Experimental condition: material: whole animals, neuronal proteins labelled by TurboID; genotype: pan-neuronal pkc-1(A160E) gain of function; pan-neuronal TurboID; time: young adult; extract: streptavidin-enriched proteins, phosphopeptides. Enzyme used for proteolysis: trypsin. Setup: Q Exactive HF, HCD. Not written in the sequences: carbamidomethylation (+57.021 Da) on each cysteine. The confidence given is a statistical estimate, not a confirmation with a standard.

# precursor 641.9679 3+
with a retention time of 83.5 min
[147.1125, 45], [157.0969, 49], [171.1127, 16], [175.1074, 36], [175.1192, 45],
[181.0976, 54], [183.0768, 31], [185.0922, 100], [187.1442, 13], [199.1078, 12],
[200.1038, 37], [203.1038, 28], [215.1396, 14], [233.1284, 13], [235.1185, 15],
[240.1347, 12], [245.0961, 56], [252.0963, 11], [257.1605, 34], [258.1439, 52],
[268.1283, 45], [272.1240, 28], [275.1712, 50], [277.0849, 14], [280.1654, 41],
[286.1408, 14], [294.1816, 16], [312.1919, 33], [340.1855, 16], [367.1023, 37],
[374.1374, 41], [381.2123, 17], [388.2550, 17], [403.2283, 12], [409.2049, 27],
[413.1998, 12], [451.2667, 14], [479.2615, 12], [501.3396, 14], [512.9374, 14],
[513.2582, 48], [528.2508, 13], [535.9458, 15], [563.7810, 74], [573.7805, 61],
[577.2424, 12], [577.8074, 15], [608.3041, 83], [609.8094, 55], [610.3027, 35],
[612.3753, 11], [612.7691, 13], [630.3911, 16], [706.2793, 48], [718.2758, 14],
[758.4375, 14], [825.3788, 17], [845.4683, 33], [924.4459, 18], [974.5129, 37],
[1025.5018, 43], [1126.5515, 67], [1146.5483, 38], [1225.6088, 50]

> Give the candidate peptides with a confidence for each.
  AQS(+79.97)PIEPM(+15.99)ESQELIQK, high

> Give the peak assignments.
147.1125,y1
183.0768,b2-NH3
200.1038,b2
257.1605,y2-H2O
258.1439,y2-NH3
275.1712,y2
340.1855,internal PIE
367.1023,b3
374.1374,internal EPM(+15.99)
388.2550,y3
479.2615,b5-H3PO4
501.3396,y4
577.2424,b5
577.8074,y10-CH4SO++
608.3041,b6-H3PO4
609.8094,y10++
612.3753,y5-H2O
630.3911,y5
706.2793,b6
718.2758,internal PM(+15.99)ESQE
758.4375,y6
845.4683,y7
974.5129,y8

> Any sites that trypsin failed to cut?
None present.

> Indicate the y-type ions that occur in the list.
y1, y2, y3, y4, y5, y6, y7, y8 and y10.